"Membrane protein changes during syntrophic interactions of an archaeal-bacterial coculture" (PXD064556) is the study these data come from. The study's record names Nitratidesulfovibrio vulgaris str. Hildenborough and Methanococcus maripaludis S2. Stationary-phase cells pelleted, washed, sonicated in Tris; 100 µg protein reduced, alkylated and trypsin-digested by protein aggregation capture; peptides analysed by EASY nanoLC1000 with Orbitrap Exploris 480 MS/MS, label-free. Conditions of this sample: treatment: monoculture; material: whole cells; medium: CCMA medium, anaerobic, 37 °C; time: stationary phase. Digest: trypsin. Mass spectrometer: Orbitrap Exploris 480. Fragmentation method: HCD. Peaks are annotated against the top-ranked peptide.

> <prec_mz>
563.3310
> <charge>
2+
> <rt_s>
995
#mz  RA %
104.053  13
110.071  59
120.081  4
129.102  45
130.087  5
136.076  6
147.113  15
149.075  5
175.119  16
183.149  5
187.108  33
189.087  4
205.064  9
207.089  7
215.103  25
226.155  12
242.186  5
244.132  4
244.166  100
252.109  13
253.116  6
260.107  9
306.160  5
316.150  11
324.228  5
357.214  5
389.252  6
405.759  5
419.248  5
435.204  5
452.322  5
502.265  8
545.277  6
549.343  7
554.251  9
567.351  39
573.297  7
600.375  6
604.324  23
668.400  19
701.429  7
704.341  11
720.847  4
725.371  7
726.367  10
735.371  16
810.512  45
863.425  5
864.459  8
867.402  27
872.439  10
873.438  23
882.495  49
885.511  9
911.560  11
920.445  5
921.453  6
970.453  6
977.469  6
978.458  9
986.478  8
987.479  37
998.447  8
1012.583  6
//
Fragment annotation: {"147.113": "y1+ +K", "244.166": "y2+ +P", "600.375": "y5+ +LKD", "810.512": "y7+ +PI", "405.759": "y7++", "911.560": "y8+ +T", "215.103": "b2+ +DV", "316.150": "b3+ +T", "882.495": "b8+", "129.102": "y1-H2O+", "130.087": "y1-NH3+", "226.155": "y2-H2O+", "187.108": "a2+", "324.228": "int. PIL", "357.214": "int. LKD", "452.322": "int. PILK", "567.351": "int. PILKD"}
Candidates, best first:
- DVTPILKDPK [secure, 99%]
Chemical formula: C51H88N12O16
Mass error: +2.9 ppm
Cleavages seen: 5 of 9
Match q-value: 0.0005
From protein: Adenine phosphoribosyltransferase (apt2, Q6LZG8)
Protein positions: 22-31
Species: Methanococcus maripaludis
Observed mass: 1124.647 Da
Residues whose order the peaks leave open: D1-V2, P4-I5, L6-D8
Further peaks fit a co-eluting peptide: M(ox)GGQMGQIMR, charge 2, m/z 562.76; its peaks: y1+ 175.119, b2+ 205.064, y2+ 306.160, y5+ 604.324, y6+ 735.371, y7+ 863.425, y8+ 920.445, y9+ 977.469